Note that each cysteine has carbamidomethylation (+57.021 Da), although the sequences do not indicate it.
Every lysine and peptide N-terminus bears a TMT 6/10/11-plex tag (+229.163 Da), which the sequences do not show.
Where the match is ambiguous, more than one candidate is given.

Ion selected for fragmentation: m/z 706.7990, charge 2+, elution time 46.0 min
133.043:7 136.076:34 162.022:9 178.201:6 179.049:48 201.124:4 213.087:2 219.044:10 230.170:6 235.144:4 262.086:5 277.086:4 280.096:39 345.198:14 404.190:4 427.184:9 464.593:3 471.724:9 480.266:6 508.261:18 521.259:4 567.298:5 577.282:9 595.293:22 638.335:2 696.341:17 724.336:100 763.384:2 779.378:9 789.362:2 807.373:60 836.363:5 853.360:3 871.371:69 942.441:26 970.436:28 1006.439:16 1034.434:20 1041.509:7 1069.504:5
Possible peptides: {"DYSEM[Oxidation]YVTC": "99%"}
PTMs: oxidation on M5
Molecular formula: C57[13C]4H90N11[15N]O22S2
Calculated monoisotopic mass: 1411.5839 Da
Share of listed intensity explained: 82%
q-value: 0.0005
Taxon: Mus musculus
Order not shown by the fragments: none
Matched peaks: {"y1": 179.049, "y2": 280.096, "b1": 345.198, "b2": 508.261, "b3": 595.293, "b4": 724.336, "b5": 871.371, "b6": 1034.434, "y2-H2O": 262.086, "b3-H2O": 577.282, "b5-CH4SO": 807.373, "b5-H2O": 853.360, "b6-CH4SO": 970.436, "b7-CH4SO": 1069.504, "a2": 480.266, "a3": 567.298, "a4": 696.341, "a6": 1006.439, "int(VT)": 201.124, "int(EM[Oxidation])": 277.086, "immonium C(cam)": 133.043, "immonium Y": 136.076, "intact tag": 230.170}

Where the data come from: The sample analysed here came from Mus musculus. Sample conditions: run type: fraction series; material: liver; genotype: Hlcs floxed; time: 24 h fasted; tmt mix: eGFP-injected control and iCre-injected Hlcs liver knockout; fraction: 4. Digestion enzyme: trypsin. Measured on Orbitrap Fusion Lumos (HCD).